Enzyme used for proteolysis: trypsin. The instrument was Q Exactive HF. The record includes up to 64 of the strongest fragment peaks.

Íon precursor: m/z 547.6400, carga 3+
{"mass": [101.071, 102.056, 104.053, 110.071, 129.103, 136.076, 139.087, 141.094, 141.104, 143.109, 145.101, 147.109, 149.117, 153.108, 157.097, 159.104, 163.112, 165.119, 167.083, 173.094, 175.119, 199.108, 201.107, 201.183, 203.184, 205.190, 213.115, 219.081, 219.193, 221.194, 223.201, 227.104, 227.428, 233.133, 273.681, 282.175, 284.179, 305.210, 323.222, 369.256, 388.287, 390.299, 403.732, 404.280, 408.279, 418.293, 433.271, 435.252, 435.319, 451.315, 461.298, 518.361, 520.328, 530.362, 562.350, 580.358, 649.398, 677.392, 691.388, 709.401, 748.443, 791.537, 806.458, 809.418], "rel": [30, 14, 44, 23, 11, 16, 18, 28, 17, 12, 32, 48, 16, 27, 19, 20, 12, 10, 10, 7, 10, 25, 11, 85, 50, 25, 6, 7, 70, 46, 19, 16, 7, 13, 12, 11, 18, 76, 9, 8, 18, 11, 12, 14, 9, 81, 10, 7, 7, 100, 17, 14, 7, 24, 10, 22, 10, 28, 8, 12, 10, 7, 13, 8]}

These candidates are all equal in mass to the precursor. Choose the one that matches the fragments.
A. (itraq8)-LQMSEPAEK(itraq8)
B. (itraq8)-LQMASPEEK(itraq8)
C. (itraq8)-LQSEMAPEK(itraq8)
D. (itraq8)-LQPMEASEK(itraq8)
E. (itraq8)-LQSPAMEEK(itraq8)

(itraq8)-LQMASPEEK(itraq8), option B. Matched b and y ions stand at 5 for A, 7 for B, 4 for C, 3 for D and 4 for E.

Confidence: very high
Fragment annotation:
  101.07 Imm-Q
  102.06 Imm-E
  104.05 Imm-M
  282.18 y2-NH3^2
  305.21 whole tag
  390.30 a1
  403.73 y4^2
  418.29 b1
  451.32 y1
  518.36 a2
  562.35 y2-H2O
  580.36 y2
  649.40 a3
  677.39 b3
  691.39 y3-H2O
  709.40 y3
  806.46 y4